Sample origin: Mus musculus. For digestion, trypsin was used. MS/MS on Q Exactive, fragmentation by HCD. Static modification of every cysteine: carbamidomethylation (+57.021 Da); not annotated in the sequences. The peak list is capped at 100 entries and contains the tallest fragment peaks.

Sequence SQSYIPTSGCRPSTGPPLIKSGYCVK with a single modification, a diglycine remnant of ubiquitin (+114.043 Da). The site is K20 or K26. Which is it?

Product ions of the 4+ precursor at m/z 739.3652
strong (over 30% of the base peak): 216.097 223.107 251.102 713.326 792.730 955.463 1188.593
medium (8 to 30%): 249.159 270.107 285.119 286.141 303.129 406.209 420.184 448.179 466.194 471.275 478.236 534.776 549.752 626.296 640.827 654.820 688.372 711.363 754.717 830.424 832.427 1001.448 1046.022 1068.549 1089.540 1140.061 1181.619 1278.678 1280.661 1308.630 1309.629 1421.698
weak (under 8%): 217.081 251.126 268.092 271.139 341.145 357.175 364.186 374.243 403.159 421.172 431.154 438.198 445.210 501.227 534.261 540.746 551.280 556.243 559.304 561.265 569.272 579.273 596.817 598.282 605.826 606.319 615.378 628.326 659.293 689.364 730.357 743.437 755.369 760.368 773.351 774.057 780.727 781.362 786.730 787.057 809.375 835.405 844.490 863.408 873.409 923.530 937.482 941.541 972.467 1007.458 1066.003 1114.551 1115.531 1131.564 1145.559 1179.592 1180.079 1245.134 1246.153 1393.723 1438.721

y3 at 406.209, y5 at 626.296 and y6 at 713.326 can be matched with the modification on K20, but not with it on K26. K20 bears the modification, and the peptide is SQSYIPTSGCRPSTGPPLIK(+114.04)SGYCVK.

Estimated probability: 99%
Fragment matches:
216.097 → b2
223.107 → internal-SY-CO
251.102 → internal-SY
285.119 → b3-H2O
286.141 → internal-PTS
303.129 → b3
364.186 → internal-SYI
406.209 → y3
438.198 → a4
448.179 → b4-H2O
466.194 → b4
478.236 → y7^2
534.776 → y8^2
551.280 → a5
561.265 → b5-H2O
569.272 → y4
579.273 → b5
626.296 → y5
659.293 → b6-NH3
688.372 → y11^2
713.326 → y6
760.368 → y20^3
781.362 → b15-H2O^2
792.730 → y21^3
830.424 → y22^3
955.463 → y7
1046.022 → y18^2
1068.549 → y8
1089.540 → y19^2
1131.564 → y20-NH3^2
1140.061 → y20^2
1179.592 → y21-H2O^2
1180.079 → y21-NH3^2
1181.619 → y9
1188.593 → y21^2
1245.134 → y22^2
1278.678 → y10